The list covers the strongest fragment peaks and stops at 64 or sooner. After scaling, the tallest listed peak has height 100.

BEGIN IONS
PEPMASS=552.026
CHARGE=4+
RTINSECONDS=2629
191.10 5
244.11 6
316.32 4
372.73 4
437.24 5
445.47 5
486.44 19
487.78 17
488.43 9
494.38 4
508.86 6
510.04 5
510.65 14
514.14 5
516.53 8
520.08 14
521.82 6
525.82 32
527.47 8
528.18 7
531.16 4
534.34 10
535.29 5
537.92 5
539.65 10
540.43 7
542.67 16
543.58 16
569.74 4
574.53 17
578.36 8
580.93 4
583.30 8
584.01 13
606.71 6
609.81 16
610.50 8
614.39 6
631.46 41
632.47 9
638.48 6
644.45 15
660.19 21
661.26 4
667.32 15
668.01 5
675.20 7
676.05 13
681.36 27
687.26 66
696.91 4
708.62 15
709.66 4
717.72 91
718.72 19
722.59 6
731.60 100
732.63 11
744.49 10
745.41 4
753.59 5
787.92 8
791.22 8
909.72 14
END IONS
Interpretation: KKQTDTANEMADQIDQLQK
Posterior probability: 0.99
Next best: nothing close
Theoretical neutral mass: 2204.0743 Da; Explained intensity: 45%; Cleavages seen: 11 of 18; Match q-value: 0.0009; Source protein: Paramyosin (CGI_10025110, K1R1B3); Position in protein: 211-229; Precursor neutral mass: 2204.075 Da; Stretches of unproven order: K1-T4, D5-N8, L17-Q18
What each peak is: 486.44 [b4] | 508.86 [b9++] | 516.53 [y4] | 525.82 [b14+++] | 574.53 [b10++] | 609.81 [b11++] | 614.39 [y5-NH3] | 631.46 [y5] | 632.47 [y5 13C] | 660.19 [y11++] | 667.32 [b12++] | 687.26 [b18+++] | 731.60 [b13++] | 744.49 [y6] | 745.41 [y6 13C] | 787.92 [b14++] | 909.72 [b16++]

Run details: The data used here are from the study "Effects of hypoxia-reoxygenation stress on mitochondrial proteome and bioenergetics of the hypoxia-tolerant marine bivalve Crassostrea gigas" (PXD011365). This one is from Magallana gigas. The sample: material: gill mitochondria. Peptides were produced with trypsin as the protease. Fragmentation | CID. Low-resolution MS/MS; allow 0.5 m/z on fragment masses.